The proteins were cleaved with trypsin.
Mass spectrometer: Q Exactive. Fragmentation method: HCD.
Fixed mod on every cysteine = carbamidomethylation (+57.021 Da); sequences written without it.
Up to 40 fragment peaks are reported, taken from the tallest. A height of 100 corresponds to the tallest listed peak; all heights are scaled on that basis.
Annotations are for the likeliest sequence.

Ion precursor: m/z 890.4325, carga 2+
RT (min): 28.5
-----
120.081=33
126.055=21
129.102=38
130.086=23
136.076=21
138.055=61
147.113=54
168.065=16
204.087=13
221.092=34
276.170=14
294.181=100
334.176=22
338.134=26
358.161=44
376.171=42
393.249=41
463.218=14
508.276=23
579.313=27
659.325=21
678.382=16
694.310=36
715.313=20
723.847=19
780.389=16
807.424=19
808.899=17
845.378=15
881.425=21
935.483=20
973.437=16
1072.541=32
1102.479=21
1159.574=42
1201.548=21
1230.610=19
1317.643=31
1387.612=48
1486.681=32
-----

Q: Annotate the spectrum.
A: 147.113 (y1) | 294.181 (y2) | 393.249 (y3) | 508.276 (y4) | 579.313 (y5) | 678.382 (y6) | 807.424 (y7) | 935.483 (y8) | 1072.541 (y9) | 1159.574 (y10) | 1230.610 (y11) | 1317.643 (y12) | 659.325 (y12 2+) | 723.847 (y13 2+) | 780.389 (y14 2+) | 808.899 (y15 2+) | 221.092 (b2) | 334.176 (b3) | 463.218 (b4) | 845.378 (b8) | 973.437 (b9) | 1102.479 (b10) | 1201.548 (b11) | 1387.612 (b13) | 694.310 (b13 2+) | 1486.681 (b14) | 129.102 (y1-H2O) | 130.086 (y1-NH3) | 276.170 (y2-H2O) | 881.425 (parent-H2O 2+) | 120.081 (immonium F) | 136.076 (immonium Y)

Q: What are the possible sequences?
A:
  YGLESASHQEVADVFK | secure

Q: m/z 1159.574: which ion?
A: Ion: y10. m/z: 1159.574. Corresponds to the last 10 residues (SHQEVADVFK), charge 1+.